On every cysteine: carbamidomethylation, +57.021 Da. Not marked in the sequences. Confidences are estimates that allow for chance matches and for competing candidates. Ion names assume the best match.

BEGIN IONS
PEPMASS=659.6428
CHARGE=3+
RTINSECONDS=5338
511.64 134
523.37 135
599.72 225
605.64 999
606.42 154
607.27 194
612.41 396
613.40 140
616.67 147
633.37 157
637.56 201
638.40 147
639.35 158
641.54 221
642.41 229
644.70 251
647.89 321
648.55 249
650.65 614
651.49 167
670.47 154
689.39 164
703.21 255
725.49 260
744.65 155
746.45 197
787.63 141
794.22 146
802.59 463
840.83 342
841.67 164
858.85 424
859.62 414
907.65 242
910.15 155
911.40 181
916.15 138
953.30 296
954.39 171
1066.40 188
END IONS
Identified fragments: -
Best match: unknown

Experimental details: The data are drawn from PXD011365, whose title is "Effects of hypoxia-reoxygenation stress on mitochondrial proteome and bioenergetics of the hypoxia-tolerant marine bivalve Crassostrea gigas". The sample originates from Magallana gigas. Sample conditions: material: gill mitochondria; extract: phosphoprotein-enriched mitochondrial proteins. Proteins were digested with trypsin. Fragmentation method: CID. Fragments were measured at unit resolution, so match them within 0.5 m/z.